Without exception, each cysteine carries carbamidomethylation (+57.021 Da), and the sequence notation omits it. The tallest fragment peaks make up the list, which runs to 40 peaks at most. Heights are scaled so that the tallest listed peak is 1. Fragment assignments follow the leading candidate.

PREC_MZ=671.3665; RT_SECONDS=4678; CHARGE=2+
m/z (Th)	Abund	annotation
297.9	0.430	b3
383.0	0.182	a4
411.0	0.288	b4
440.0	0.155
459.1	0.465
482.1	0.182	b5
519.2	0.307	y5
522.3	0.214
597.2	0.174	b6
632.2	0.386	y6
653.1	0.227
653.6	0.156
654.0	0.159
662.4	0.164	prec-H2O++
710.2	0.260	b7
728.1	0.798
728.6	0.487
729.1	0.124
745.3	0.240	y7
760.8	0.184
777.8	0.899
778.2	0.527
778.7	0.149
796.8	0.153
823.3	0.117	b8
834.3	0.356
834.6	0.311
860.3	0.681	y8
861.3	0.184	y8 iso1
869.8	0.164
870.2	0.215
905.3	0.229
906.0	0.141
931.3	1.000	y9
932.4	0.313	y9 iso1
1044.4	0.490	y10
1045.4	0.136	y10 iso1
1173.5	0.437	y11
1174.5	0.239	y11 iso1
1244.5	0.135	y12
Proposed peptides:
- PAEIADLIETAAK | firm
Mods: none
Mass error: -0.2 ppm
Cleavages seen: 8 of 12
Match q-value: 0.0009
Precursor neutral mass: 1340.718 Da
Residues whose order the peaks leave open: E9-K13

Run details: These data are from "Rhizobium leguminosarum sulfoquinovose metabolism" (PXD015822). Sampled organism(s): Rhizobium cf. leguminosarum. Experimental condition: material: whole cell lysate; treatment: sulfoquinovose. Protease for the digest: trypsin. The instrument was LTQ Orbitrap Elite, and the fragmentation method was CID. MS2 resolution: low (0.5 m/z tolerance).